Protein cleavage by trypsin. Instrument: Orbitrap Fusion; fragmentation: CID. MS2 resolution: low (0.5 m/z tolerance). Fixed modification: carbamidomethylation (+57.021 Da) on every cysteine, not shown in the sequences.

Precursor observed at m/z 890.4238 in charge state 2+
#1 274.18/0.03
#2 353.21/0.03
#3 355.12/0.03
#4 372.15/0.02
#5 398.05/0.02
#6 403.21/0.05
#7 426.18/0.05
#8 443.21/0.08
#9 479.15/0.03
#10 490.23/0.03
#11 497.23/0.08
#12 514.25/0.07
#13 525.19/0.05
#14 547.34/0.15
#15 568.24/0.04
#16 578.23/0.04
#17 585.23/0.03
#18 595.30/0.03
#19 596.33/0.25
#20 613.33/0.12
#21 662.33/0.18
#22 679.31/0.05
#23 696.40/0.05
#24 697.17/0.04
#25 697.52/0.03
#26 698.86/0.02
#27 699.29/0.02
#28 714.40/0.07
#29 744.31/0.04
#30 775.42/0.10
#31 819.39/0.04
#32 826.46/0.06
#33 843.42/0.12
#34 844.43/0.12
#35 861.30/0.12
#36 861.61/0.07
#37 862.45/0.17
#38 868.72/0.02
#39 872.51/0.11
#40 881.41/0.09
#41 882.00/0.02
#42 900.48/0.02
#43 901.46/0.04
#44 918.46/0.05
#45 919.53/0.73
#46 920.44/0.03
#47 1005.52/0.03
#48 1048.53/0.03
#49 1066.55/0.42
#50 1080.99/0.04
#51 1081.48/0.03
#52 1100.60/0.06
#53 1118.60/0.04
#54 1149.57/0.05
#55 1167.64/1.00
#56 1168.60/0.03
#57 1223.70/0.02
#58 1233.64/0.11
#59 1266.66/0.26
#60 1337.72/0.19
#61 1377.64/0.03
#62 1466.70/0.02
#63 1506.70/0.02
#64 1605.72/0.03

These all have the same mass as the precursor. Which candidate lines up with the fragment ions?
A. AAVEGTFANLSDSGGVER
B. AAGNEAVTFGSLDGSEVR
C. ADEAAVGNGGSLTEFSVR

Chosen: B (AAGNEAVTFGSLDGSEVR). Matches (b and y ions) = 6 for A, 26 for B and 6 for C.

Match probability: 99%
Annotation: y(2) (274.18); y(3) (403.21); b(5)-NH3 (426.18); b(5) (443.21); y(4) (490.23); b(6)-NH3 (497.23); b(6) (514.25); y(5) (547.34); a(7) (585.23); b(7)-H2O (595.30); b(7)-NH3 (596.33); b(7) (613.33); y(6) (662.33); b(8)-H2O (696.40); b(8) (714.40); y(7) (775.42); y(16)(2+) (819.39); b(9)-H2O (843.42); b(9)-NH3 or y(8)-H2O (844.43); b(9) (861.30); y(8) (862.45); prec-H2O(2+) (881.41); b(10)-H2O (900.48); b(10) (918.46); y(9) (919.53); y(9)+i (920.44); b(11) (1005.52); y(10)-H2O (1048.53); y(10) (1066.55); b(12)-H2O (1100.60); b(12) (1118.60); y(11)-H2O (1149.57); y(11) (1167.64); y(11)+i (1168.60); b(13) (1233.64); y(12) (1266.66); y(13) (1337.72); b(15) (1377.64); y(14) (1466.70); b(16) (1506.70); b(17) (1605.72)